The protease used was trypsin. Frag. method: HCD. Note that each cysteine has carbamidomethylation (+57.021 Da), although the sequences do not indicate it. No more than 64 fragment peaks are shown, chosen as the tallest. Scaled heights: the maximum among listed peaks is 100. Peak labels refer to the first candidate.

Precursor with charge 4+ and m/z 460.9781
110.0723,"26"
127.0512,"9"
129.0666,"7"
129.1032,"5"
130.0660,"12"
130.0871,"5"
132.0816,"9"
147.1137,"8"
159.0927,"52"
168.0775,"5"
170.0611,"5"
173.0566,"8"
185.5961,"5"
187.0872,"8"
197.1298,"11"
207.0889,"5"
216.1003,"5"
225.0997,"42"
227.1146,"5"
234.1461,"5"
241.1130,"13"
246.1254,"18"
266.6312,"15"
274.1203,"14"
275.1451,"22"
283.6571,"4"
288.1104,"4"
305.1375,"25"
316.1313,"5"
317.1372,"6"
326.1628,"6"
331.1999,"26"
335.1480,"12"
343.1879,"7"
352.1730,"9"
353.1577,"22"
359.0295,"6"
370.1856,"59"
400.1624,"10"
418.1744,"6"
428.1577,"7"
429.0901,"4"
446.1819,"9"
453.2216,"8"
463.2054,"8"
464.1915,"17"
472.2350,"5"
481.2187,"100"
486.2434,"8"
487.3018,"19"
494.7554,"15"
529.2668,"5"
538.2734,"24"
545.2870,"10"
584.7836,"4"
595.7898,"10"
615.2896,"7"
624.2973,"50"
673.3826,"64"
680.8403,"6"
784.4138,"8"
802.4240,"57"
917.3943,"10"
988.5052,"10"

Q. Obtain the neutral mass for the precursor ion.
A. The neutral mass is 1839.883 Da, from (m/z − 1.00728) × 4.

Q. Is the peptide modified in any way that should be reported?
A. None.

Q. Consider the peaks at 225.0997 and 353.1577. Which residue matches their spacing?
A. The difference is 128.0580, which corresponds to glutamine (Q), residue mass 128.0586.

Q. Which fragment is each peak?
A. 147.1137 is y1 +K; 234.1461 is y2 +S; 331.1999 is y3 +P; 487.3018 is y4 +R; 673.3826 is y5 +W; 802.4240 is y6 +E; 988.5052 is y7 +W; 494.7554 is y7++; 538.2734 is y8++ +S; 595.7898 is y9++ +D; 624.2973 is y10++ +G; 680.8403 is y11++ +I; 225.0997 is b2 +HS; 353.1577 is b3 +Q; 481.2187 is b4 +Q; 241.1130 is b4++; 326.1628 is b6++ +IG; 129.1032 is y1-H2O; 130.0871 is y1-NH3; 784.4138 is y6-H2O; 486.2434 is y7-NH3++; 529.2668 is y8-H2O++; 615.2896 is y10-H2O++; 207.0889 is b2-H2O; 335.1480 is b3-H2O; 168.0775 is b3-H2O++; 463.2054 is b4-H2O; 464.1915 is b4-NH3; 453.2216 is a4; 173.0566 is internal-GD; 216.1003 is internal-SQ; 246.1254 is internal-SW-CO; 274.1203 is internal-SW; 316.1313 is internal-WE; 343.1879 is internal-WR; 472.2350 is internal-EWR; 110.0723 is immonium H; 159.0927 is immonium W

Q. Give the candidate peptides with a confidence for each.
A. HSQQIGDSWEWRPSK [99%]

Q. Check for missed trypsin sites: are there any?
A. There are none.

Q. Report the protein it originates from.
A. Ubiquitin-like-conjugating enzyme ATG10 (ATG10, Q9H0Y0), residues 22 to 36.